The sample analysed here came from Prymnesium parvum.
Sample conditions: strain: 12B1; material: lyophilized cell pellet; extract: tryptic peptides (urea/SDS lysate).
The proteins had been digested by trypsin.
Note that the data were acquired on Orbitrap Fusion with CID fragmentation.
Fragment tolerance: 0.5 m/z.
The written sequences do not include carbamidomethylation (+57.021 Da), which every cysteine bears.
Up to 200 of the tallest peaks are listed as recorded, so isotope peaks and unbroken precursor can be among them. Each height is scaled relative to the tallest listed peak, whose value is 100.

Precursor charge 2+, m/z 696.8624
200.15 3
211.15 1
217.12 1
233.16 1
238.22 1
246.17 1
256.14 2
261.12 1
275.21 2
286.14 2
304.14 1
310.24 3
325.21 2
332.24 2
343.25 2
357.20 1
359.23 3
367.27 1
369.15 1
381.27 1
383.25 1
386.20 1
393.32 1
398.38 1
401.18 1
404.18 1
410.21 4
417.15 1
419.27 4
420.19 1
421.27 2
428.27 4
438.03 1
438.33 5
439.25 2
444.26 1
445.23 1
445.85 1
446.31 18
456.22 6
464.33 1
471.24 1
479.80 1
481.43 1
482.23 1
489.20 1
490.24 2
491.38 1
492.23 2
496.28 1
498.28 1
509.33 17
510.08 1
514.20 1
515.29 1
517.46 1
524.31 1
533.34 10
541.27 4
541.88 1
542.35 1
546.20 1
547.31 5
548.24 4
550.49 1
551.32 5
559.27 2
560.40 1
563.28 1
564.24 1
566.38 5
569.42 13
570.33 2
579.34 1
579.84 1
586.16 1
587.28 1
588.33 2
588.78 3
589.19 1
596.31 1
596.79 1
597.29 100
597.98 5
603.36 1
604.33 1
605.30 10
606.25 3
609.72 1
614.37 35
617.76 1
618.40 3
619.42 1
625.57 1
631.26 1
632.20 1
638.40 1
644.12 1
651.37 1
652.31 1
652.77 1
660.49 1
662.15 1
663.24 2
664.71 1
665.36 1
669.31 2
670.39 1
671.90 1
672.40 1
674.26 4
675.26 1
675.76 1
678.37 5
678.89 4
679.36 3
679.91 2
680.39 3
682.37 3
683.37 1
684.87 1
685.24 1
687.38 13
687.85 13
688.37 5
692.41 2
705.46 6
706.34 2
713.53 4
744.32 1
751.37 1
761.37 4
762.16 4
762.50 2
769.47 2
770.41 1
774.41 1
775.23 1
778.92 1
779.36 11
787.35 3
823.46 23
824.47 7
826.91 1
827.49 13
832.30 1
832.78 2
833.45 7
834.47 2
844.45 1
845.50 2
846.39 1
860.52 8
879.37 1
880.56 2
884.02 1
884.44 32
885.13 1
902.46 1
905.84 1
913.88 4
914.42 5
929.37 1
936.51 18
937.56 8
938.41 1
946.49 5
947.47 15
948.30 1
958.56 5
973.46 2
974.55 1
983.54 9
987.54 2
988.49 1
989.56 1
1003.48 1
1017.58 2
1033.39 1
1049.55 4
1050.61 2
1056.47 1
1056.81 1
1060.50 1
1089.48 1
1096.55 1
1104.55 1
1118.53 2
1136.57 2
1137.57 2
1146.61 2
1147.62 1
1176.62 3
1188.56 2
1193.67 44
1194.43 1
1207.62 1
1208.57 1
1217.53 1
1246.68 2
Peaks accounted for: y4+ = 446.31 | y5+ = 533.34 | y7+ = 827.49 | y8+ = 884.44 | y9+ = 983.54 | y11+ = 1193.67 | y11++ = 597.29 | b2+ = 200.15 | b4+ = 410.21 | b5+ = 509.33 | b6+ = 566.38 | b8+ = 860.52 | b9+ = 947.47 | b12+ = 1246.68 | y4-H2O+ = 428.27 | y6-H2O+ = 678.37 | y11-NH3+ = 1176.62 | b7-NH3+ = 680.39 | prec-H2O++ = 687.85 | b9+ iso1 = 948.30
Sequences that fit:
* AQPLVGMYSPTTK | 0.95
Calculated mass: 1391.7119 Da
Intensity explained: 42%
Protein match: protein disulfide-isomerase (AB1Y20_018776, A0AB34JT38)